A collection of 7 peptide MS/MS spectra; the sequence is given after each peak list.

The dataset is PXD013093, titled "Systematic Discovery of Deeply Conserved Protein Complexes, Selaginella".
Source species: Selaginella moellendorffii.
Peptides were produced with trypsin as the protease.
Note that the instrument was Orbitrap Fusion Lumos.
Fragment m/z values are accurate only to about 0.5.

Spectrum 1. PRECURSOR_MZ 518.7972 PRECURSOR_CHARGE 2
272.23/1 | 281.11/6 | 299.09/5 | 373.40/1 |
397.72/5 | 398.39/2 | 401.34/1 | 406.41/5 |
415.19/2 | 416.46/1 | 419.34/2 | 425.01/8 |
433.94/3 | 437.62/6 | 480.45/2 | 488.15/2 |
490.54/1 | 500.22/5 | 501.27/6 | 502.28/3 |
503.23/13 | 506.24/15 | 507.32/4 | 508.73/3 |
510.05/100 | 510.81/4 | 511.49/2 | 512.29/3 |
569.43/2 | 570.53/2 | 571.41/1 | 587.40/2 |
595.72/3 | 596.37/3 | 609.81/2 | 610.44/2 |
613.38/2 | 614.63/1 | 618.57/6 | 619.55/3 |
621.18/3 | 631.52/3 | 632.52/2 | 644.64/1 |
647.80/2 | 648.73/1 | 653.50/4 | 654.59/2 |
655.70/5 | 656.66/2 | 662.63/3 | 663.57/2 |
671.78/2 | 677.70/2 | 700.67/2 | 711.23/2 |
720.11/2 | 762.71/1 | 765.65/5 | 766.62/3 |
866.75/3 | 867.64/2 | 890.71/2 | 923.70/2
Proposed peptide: LGTFVLMQK 99%
Protein: Arginine biosynthesis bifunctional protein ArgJ, chloroplastic (SELMODRAFT_86372, D8R6B4)
Residues: 376-384
Species: Selaginella moellendorffii
What each peak is: 406.41 = y3, 425.01 = y7-H2O^2+, 433.94 = y7^2+, 510.05 = precursor-H2O^2+, 618.57 = y5, 619.55 = y5 isotope, 631.52 = b6, 765.65 = y6, 766.62 = y6 isotope, 866.75 = y7, 867.64 = y7 isotope, 890.71 = b8, 923.70 = y8

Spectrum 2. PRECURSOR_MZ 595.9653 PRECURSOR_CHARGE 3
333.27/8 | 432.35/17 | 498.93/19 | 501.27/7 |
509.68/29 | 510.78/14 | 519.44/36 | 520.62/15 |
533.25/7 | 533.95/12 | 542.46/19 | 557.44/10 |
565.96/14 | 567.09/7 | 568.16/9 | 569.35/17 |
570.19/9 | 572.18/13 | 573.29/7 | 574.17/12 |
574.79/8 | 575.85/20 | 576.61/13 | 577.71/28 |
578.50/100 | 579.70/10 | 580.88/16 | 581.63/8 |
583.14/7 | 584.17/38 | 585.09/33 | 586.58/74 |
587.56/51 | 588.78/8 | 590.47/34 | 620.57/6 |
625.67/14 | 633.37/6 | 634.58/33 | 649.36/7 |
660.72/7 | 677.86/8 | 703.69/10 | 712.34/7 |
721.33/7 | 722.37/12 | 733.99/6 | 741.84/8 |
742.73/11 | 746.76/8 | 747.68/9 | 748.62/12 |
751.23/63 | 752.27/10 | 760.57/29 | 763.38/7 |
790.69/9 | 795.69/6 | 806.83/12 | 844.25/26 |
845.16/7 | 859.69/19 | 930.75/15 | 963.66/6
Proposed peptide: VGEPM(ox)SHLESIASSAVR 99%
What each peak is: 432.35 = y4, 498.93 = b9^2+, 519.44 = y5, 520.62 = y5 isotope, 542.46 = b10^2+, 590.47 = y6, 634.58 = b12^2+, 677.86 = b13^2+, 703.69 = y7, 751.23 = y14^2+, 790.69 = y8, 806.83 = b16^2+ or y15-H2O^2+, 844.25 = y16^2+

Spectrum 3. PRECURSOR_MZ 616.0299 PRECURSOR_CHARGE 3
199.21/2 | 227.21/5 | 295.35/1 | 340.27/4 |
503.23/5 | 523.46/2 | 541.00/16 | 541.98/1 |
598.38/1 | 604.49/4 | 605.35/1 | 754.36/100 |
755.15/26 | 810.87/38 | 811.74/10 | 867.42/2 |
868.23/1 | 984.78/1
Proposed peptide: LLIPLDFIWVLPGHGR 90%
What each peak is: 227.21 = b2, 340.27 = b3, 503.23 = y13^3+, 523.46 = y5, 541.00 = y14^3+, 754.36 = y13^2+, 810.87 = y14^2+, 867.42 = y15^2+

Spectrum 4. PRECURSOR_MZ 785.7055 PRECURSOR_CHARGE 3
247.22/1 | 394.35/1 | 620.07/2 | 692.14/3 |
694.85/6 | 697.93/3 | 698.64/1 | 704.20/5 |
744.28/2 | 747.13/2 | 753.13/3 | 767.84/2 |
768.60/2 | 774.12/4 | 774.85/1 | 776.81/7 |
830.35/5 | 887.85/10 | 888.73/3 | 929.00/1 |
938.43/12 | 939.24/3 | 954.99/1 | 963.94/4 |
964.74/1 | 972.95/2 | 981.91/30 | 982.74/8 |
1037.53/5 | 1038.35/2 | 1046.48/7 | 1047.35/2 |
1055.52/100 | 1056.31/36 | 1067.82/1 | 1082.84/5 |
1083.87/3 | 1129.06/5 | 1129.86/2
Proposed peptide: VFFSTDATATEEQDLHDSTIK 90%
What each peak is: 830.35 = y15^2+, 887.85 = y16^2+ or b16-H2O^2+, 938.43 = y17^2+, 981.91 = y18^2+

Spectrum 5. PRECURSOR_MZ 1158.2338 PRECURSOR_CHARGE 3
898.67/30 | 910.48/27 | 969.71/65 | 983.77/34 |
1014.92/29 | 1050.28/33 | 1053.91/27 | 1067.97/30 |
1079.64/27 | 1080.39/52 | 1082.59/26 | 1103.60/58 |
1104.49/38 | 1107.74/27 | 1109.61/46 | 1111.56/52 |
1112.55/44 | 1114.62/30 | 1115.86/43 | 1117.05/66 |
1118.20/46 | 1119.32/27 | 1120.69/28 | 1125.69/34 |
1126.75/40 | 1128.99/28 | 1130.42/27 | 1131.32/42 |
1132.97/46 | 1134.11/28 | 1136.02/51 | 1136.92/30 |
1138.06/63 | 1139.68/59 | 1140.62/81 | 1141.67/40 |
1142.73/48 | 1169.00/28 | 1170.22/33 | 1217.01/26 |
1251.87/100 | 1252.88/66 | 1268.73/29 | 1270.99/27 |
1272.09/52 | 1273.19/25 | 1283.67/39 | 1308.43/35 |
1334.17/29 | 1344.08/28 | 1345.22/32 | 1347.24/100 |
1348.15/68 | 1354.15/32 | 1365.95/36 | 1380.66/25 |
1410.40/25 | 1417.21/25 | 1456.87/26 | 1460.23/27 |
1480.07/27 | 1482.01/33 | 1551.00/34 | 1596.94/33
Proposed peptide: FFNTGSDSEFHLVDGGLVANNPSFLAITEAFR 90%
What each peak is: 910.48 = y17^2+, 969.71 = y27^3+, 1111.56 = b21^2+, 1251.87 = y11, 1252.88 = y11 isotope, 1365.95 = y12, 1410.40 = y26^2+, 1551.00 = y14

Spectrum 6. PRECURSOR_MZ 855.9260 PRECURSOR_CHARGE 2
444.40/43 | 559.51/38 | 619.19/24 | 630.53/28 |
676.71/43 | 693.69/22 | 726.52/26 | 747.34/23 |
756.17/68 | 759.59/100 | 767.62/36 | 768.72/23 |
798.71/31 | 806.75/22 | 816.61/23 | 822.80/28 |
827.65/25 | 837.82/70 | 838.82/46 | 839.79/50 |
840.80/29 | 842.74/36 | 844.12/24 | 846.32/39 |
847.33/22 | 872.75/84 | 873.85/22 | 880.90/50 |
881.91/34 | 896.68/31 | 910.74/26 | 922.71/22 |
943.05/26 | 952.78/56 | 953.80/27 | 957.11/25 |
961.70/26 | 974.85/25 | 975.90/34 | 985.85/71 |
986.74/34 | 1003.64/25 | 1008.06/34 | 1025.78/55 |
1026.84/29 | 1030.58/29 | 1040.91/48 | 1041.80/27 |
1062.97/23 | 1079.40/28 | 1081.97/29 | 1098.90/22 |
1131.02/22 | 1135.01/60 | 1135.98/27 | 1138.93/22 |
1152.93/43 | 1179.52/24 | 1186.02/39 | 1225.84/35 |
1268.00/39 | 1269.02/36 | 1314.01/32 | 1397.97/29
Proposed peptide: AELGDSLEEFLATSTK 90%
Protein: Sedoheptulose-1,7-bisphosphatase, chloroplastic (SELMODRAFT_105333, D8RQS9)
Residues: 6-21
Species: Selaginella moellendorffii
What each peak is: 756.17 = y14^2+, 767.62 = y7, 768.72 = y7 isotope, 896.68 = y8, 1025.78 = y9, 1026.84 = y9 isotope, 1138.93 = y10, 1225.84 = y11, 1397.97 = y13

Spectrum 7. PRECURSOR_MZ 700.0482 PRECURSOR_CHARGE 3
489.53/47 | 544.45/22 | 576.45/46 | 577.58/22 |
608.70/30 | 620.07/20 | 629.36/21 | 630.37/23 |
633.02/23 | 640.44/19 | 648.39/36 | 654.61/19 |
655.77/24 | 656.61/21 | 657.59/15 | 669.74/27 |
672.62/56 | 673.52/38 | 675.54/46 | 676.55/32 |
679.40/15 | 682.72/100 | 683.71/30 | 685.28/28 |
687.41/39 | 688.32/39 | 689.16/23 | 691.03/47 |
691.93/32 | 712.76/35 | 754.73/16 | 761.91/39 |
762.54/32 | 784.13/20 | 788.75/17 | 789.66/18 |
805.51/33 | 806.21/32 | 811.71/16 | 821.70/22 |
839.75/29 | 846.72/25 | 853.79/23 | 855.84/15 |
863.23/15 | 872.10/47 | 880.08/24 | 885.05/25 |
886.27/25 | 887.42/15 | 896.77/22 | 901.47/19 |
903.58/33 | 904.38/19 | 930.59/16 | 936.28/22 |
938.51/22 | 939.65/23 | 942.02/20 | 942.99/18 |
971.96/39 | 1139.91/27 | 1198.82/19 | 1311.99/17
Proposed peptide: GVAESDIPAVEELIVSTLQK 90%
What each peak is: 489.53 = y4, 576.45 = y5, 577.58 = y5 isotope, 672.62 = b7, 675.54 = y6, 712.76 = b14^2+, 761.91 = b15^2+, 788.75 = y7, 805.51 = b16^2+, 903.58 = b18-H2O^2+, 936.28 = y17^2+, 939.65 = b10, 971.96 = y18^2+